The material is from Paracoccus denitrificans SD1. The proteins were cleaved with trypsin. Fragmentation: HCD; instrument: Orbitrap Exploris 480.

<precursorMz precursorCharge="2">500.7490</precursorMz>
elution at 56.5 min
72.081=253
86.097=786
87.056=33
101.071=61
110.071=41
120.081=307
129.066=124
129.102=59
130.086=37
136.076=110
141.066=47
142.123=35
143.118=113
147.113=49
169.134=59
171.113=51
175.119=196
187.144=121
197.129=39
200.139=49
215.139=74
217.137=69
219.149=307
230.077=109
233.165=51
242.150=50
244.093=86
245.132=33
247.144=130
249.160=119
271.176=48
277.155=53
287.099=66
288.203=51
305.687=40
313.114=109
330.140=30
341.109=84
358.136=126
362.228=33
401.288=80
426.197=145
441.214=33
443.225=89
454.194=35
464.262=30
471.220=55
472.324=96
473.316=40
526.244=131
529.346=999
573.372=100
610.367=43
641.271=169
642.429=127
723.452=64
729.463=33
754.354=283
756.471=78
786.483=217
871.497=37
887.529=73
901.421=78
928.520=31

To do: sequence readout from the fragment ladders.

Given a precursor m/z of 500.7490 and a charge of 2+, the neutral mass equals 999.483 Da.

We read the y series from the C-terminus, starting from water plus a proton (19.018):
y1 175.119: +156.101 = R
y? 526.244: +351.125 = a gap (residues unknown)
y? 641.271: +115.027 = D
y? 754.354: +113.083 = L/I
y? 901.421: +147.067 = F
Gap between the last y ion and the whole peptide (MH+): 99.07 = V

These singly charged ions give only part of the sequence: VFLD[gap 351.125]R. L = Leu or Ile.

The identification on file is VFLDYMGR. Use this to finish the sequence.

- YMG: calculated 351.125, observed 351.125
Peptide mass: 999.485 Da (calculated).

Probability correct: 99%
Peak identities: {"V immonium": 72.081, "L/I immonium": 86.097, "F immonium": 120.081, "Y immonium": 136.076, "y1": 175.119, "a2": 219.149, "b2": 247.144, "y4": 526.244, "y5": 641.271, "y6": 754.354, "y7": 901.421}
Probably mixed in: LTGGVATLLR (2+, m/z 500.81): b2 215.139, y2 288.203, y3 401.288, y5 573.372, y7 729.463, y8 786.483, y9 887.529